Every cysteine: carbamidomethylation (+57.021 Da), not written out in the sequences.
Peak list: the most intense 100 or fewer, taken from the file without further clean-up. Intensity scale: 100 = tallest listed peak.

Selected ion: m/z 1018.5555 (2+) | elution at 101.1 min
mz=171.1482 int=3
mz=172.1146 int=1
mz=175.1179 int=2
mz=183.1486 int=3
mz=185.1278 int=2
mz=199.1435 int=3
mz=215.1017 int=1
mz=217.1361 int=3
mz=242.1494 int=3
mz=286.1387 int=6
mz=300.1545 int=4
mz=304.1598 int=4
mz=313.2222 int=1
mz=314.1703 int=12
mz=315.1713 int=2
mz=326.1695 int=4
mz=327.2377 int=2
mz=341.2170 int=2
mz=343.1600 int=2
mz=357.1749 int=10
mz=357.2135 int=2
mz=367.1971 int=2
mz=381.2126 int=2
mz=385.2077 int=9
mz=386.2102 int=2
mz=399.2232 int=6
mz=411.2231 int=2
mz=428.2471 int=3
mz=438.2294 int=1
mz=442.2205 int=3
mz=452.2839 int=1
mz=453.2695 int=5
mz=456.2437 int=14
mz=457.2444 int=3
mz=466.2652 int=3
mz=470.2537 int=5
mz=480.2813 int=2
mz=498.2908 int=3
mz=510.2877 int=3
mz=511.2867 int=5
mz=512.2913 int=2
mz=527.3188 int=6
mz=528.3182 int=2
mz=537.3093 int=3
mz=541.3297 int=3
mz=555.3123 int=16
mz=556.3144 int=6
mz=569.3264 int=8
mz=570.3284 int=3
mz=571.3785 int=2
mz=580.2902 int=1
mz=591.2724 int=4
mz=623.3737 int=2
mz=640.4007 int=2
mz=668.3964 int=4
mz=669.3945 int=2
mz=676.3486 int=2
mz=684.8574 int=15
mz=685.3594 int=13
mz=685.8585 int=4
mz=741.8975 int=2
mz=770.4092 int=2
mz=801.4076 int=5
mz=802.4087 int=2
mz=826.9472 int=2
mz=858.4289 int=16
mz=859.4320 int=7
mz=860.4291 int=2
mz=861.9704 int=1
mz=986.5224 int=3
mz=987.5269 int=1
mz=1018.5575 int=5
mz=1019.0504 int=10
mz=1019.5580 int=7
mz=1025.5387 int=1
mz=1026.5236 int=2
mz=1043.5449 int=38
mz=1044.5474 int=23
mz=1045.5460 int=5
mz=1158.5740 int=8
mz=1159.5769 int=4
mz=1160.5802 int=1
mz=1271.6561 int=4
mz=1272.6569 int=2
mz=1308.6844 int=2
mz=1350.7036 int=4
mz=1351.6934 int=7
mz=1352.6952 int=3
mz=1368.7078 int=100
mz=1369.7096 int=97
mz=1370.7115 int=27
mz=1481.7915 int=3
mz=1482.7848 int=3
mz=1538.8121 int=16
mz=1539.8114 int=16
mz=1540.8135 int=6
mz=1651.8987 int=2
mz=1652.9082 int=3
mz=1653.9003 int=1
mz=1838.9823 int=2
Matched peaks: 171.1482 is a2 | 175.1179 is y1 | 185.1278 is internal-AL | 199.1435 is b2 | 215.1017 is internal-VD | 242.1494 is internal-ALG | 286.1387 is internal-VDA | 300.1545 is internal-DAL | 304.1598 is y2 | 314.1703 is b3 | 315.1713 is b3 isotope | 326.1695 is internal-PID | 357.1749 is internal-DALG | 357.2135 is a4 | 367.1971 is b4-H2O | 385.2077 is b4 | 386.2102 is b4 isotope | 399.2232 is internal-VDAL | 480.2813 is b5-H2O | 498.2908 is b5 | 511.2867 is internal-PIDGK | 512.2913 is internal-PIDGK isotope | 527.3188 is a6 | 528.3182 is a6 isotope | 555.3123 is b6 | 556.3144 is b6 isotope | 591.2724 is y5 | 640.4007 is a7 | 668.3964 is b7 | 669.3945 is b7 isotope | 676.3486 is y13-NH3++ | 684.8574 is y13++ | 685.3594 is y13++ isotope | 685.8585 is y13++ 2nd isotope | 801.4076 is y7 | 802.4087 is y7 isotope | 858.4289 is y8 | 859.4320 is y8 isotope | 860.4291 is y8 2nd isotope | 861.9704 is y17++ | 986.5224 is y9 | 987.5269 is y9 isotope | 1018.5575 is prec++ | 1019.0504 is prec++ isotope | 1019.5580 is prec++ 2nd isotope | 1025.5387 is y10-H2O | 1026.5236 is y10-NH3 | 1043.5449 is y10 | 1044.5474 is y10 isotope | 1045.5460 is y10 2nd isotope | 1158.5740 is y11 | 1159.5769 is y11 isotope | 1160.5802 is y11 2nd isotope | 1271.6561 is y12 | 1272.6569 is y12 isotope | 1350.7036 is y13-H2O | 1351.6934 is y13-NH3 | 1352.6952 is y13-NH3 isotope | 1368.7078 is y13 | 1369.7096 is y13 isotope | 1370.7115 is y13 2nd isotope | 1481.7915 is y14 | 1482.7848 is y14 isotope | 1538.8121 is y15 | 1539.8114 is y15 isotope | 1540.8135 is y15 2nd isotope | 1651.8987 is y16 | 1652.9082 is y16 isotope | 1653.9003 is y16 2nd isotope
Putative peptide: VVDALGIPIDGKGPLGTEER
Est. probability: 99%
Calculated monoisotopic mass: 2035.0950 Da
Explained intensity: 87%
Backbone bonds with an ion: 15 of 19
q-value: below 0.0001

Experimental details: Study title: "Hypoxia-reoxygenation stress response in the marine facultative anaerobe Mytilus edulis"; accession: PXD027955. Species sampled: Mytilus edulis. Conditions of this sample: material: digestive gland mitochondria; extract: phosphoprotein enrichment; treatment: normoxic control. Protein digestion was performed with trypsin. Run on Q Exactive.